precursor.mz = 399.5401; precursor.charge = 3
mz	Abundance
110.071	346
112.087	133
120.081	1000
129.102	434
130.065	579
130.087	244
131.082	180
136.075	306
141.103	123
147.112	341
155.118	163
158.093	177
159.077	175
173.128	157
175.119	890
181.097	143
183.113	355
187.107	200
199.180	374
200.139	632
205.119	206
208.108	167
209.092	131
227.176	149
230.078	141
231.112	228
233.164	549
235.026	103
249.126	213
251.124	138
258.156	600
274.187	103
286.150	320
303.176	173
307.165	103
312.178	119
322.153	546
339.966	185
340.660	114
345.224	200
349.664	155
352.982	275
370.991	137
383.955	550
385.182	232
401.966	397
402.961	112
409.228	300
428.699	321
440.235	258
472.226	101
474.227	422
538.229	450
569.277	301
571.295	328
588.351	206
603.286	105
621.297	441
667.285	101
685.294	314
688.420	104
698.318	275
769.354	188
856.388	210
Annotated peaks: 110.071 -> imm H; 112.087 -> imm R-NH3; 158.093 -> y1-NH3; 175.119 -> y1; 200.139 -> a2; 286.150 -> y2-NH3; 303.176 -> y2; 340.660 -> y5-H2O(2+); 349.664 -> y5(2+); 385.182 -> y6(2+); 428.699 -> y7(2+); 440.235 -> y3; 569.277 -> y4; 698.318 -> y5; 769.354 -> y6; 856.388 -> y7
Candidates, best first: {"NLLSAEEHQR": "confident"}
Chemical formula: C49H81N17O18 | Mass error: +3.3 ppm | Backbone bonds with an ion: 7 of 9 | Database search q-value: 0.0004 | Neutral mass: 1195.598 Da | Residues whose order the peaks leave open: N1-L3

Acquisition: The proteins were cleaved with trypsin. Acquired on Q Exactive with HCD.